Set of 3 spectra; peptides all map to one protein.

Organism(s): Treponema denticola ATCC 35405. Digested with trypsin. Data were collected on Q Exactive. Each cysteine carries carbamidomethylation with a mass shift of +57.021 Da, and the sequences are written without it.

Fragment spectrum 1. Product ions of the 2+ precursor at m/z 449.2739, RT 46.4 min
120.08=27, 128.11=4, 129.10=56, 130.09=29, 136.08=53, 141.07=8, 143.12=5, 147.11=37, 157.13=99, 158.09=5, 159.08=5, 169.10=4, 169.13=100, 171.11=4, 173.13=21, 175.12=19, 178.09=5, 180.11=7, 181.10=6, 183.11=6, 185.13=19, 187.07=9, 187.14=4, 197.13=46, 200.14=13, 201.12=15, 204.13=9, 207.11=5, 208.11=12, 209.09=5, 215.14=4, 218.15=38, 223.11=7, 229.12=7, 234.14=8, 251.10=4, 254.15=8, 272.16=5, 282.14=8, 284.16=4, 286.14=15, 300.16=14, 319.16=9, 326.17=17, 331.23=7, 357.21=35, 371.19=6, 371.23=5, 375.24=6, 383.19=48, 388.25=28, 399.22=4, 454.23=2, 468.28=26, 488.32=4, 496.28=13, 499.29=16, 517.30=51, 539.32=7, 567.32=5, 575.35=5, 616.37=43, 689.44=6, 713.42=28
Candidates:
1. ALPVEGIAK (confidence 99%)
Peaks accounted for: 147.11: y1, 218.15: y2, 331.23: y3, 388.25: y4, 517.30: y5, 616.37: y6, 713.42: y7, 357.21: y7++, 185.13: b2, 567.32: b6, 129.10: y1-H2O, 130.09: y1-NH3, 200.14: y2-H2O, 201.12: y2-NH3, 371.23: y4-NH3, 499.29: y5-H2O, 157.13: a2, 539.32: a6, 143.12: internal GI-CO, 159.08: internal EG-CO, 169.13: internal PV-CO, 171.11: internal GI, 187.07: internal EG, 197.13: internal PV, 229.12: internal VE, 282.14: internal EGI-H2O, 286.14: internal VEG, 300.16: internal EGI, 326.17: internal PVE, 371.19: internal EGIA, 383.19: internal PVEG, 399.22: internal VEGI, 496.28: internal PVEGI

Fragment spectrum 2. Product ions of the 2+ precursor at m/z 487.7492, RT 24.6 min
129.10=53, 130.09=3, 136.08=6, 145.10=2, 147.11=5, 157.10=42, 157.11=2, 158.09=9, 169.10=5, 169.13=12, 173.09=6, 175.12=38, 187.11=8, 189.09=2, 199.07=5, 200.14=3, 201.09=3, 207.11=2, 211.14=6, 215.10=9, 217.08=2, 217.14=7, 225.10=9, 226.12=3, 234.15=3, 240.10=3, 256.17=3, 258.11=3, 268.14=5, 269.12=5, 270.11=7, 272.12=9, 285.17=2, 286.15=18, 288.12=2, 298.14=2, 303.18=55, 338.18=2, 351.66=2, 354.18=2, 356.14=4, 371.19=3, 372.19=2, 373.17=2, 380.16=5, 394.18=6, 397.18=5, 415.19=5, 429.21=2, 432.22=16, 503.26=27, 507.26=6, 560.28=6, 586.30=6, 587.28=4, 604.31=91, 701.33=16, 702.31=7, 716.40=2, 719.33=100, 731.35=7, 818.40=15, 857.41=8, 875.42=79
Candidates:
1. VGVDTAEQR (confidence 99%)
Peaks accounted for: 175.12: y1, 303.18: y2, 432.22: y3, 503.26: y4, 604.31: y5, 719.33: y6, 818.40: y7, 875.42: y8, 157.10: b2, 256.17: b3, 371.19: b4, 157.11: y1-H2O, 158.09: y1-NH3, 285.17: y2-H2O, 286.15: y2-NH3, 415.19: y3-NH3, 586.30: y5-H2O, 587.28: y5-NH3, 701.33: y6-H2O, 702.31: y6-NH3, 857.41: y8-H2O, 429.21: y8-H2O++, 129.10: a2, 145.10: internal TA-CO, 173.09: internal TA, 187.11: internal VD-CO, 189.09: internal DT-CO, 199.07: internal DT-H2O, 201.09: internal AE, 215.10: internal VD, 217.08: internal DT, 240.10: internal EQ-H2O, 258.11: internal EQ, 270.11: internal DTA-H2O, 272.12: internal GVD, 288.12: internal DTA, 373.17: internal GVDT

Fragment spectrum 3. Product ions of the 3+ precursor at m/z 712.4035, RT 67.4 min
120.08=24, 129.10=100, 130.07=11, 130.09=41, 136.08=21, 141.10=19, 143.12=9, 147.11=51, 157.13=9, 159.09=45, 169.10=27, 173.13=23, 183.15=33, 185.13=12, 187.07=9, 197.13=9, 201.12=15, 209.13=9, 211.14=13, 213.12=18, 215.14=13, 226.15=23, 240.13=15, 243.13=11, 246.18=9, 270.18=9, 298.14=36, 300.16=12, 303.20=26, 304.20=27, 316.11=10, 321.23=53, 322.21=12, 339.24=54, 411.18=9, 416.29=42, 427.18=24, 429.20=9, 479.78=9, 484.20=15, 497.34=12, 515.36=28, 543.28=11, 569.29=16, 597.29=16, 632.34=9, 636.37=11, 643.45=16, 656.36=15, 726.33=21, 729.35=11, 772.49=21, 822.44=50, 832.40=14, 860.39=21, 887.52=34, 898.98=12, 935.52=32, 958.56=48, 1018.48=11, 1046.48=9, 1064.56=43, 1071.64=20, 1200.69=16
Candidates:
1. KPIPAEEGLELADEKVLGVK (confidence 99%)
Peaks accounted for: 147.11: y1, 246.18: y2, 303.20: y3, 416.29: y4, 515.36: y5, 643.45: y6, 772.49: y7, 887.52: y8, 958.56: y9, 479.78: y9++, 1071.64: y10, 1200.69: y11, 898.98: y17++, 226.15: b2, 339.24: b3, 636.37: b6, 822.44: b8, 935.52: b9, 1064.56: b10, 129.10: y1-H2O, 130.09: y1-NH3, 209.13: b2-NH3, 321.23: b3-H2O, 322.21: b3-NH3, 141.10: internal PA-CO, 157.13: internal LA-CO, 169.10: internal PA, 183.15: internal PI-CO, 185.13: internal LA, 187.07: internal EG, 211.14: internal PI, 215.14: internal LE-CO, 243.13: internal LE, 270.18: internal VLG, 298.14: internal PAE, 300.16: internal EGL, 316.11: internal EEG, 427.18: internal PAEE, 429.20: internal EEGL, 484.20: internal PAEEG, 597.29: internal PAEEGL

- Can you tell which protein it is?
  Flagellar filament outer layer protein FlaA, putative (TDE_1409, Q73MU8).

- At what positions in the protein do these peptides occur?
  VGVDTAEQR (38-46), KPIPAEEGLELADEKVLGVK (85-104), ALPVEGIAK (122-130).

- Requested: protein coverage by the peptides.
  38 of 246 residues covered (15%).